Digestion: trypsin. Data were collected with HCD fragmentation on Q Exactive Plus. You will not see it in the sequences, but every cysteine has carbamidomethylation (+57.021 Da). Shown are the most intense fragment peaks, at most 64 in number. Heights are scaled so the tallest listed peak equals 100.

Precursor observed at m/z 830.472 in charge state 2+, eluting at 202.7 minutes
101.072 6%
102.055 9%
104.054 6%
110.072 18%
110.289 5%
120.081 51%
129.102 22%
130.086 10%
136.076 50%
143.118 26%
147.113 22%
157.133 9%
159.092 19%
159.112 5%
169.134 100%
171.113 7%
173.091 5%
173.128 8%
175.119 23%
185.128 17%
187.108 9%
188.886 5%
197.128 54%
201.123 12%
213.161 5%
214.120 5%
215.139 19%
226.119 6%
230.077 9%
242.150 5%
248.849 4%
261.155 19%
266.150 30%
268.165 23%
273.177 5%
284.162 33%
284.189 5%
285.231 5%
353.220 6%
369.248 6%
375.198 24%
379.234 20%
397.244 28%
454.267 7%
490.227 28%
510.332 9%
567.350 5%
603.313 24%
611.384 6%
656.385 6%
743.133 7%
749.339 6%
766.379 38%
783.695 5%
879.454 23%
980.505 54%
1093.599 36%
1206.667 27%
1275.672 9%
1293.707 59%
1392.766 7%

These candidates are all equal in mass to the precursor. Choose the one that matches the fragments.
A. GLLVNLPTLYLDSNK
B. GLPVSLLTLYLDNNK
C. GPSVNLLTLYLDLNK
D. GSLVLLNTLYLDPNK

B, which is GLPVSLLTLYLDNNK. In terms of matched b and y ions, the counts are 3 for A, 16 for B, 2 for C and 2 for D.

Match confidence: confident, 99%
What each peak is: 129.102 [y1-H2O]; 130.086 [y1-NH3]; 136.076 [immonium Y]; 143.118 [a2]; 147.113 [y1]; 159.112 [VS-CO internal]; 169.134 [PV-CO internal]; 171.113 [b2]; 173.128 [SL-CO internal]; 187.108 [VS internal]; 197.128 [PV internal]; 201.123 [SL internal]; 215.139 [LT internal]; 230.077 [DN internal]; 261.155 [y2]; 266.150 [PVS-H2O internal]; 268.165 [b3]; 284.162 [PVS internal]; 375.198 [y3]; 397.244 [LPVS internal]; 454.267 [b5]; 490.227 [y4]; 510.332 [PVSLL internal]; 567.350 [b6]; 603.313 [y5]; 749.339 [y6-NH3]; 766.379 [y6]; 879.454 [y7]; 980.505 [y8]; 1093.599 [y9]; 1206.667 [y10]; 1275.672 [y11-H2O]; 1293.707 [y11]; 1392.766 [y12]